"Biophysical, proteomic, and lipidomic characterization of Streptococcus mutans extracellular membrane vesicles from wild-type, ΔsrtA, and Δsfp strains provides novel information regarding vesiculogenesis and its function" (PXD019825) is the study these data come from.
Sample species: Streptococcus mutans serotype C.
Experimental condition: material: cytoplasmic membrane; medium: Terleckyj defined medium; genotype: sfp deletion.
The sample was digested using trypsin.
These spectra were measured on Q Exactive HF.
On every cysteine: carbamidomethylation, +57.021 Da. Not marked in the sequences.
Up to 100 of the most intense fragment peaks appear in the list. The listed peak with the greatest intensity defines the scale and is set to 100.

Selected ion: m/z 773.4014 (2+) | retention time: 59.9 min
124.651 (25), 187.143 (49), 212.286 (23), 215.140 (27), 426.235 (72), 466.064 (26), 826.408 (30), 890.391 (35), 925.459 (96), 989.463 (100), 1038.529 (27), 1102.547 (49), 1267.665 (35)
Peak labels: [(890.39, "y8"), (989.46, "y9 +V"), (1102.55, "y10 +I"), (215.14, "b2 +TI"), (826.41, "y8-CH4SO"), (1267.67, "y13-CH4SO"), (426.24, "b5-H2O"), (187.14, "a2")]
Assignment: TISAAIVEVEPGGM(+15.99)R
Match confidence: strong, 90%
Molecular formula: C65H112N18O23S
Cleavages seen: 4 of 14
Protein match: Oxalate decarboxylase family bicupin (IGS65_008370, A0AAX1K1N7)
Residues: 257-271
Species: Streptococcus mutans
Residues whose order the peaks leave open: T1-I2, S3-A5, E8-R15